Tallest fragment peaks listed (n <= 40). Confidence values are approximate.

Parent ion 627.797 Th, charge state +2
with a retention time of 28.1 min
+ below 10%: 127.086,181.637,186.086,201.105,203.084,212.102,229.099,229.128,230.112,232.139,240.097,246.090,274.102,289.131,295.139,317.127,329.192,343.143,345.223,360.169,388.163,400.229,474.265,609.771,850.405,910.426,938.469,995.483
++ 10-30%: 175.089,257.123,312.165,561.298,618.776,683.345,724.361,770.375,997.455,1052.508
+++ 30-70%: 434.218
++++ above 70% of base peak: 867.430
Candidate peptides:
  AMGGAPSGPEAGPR - confident
Modified residues: none
Calculated monoisotopic mass: 1253.5823 Da
Intensity explained: 64%
Cleavages seen: 8 of 13
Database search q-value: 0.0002
Precursor neutral mass: 1253.579 Da
Residues whose order the peaks leave open: A1-M2, G8-E10, G12-R14
Labelled peaks:
mz,ion
175.089,a2
186.086,int GGA
203.084,b2
246.090,int MGG
289.131,a4
312.165,y3-NH3
317.127,b4
329.192,y3
360.169,a5
388.163,b5
400.229,y4
434.218,y9^2
683.345,y7
770.375,y8
850.405,y9-NH3
867.430,y9
938.469,y10
995.483,y11
1052.508,y12

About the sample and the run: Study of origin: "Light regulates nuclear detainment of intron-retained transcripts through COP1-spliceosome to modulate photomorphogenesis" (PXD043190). Organism(s): Arabidopsis thaliana. Experimental condition: genotype: DCS2 overexpression (YFP tag); treatment: immunoprecipitation bait DCS2 (YFP tag). Proteins were proteolysed with trypsin. Data were collected with HCD fragmentation on Orbitrap Fusion.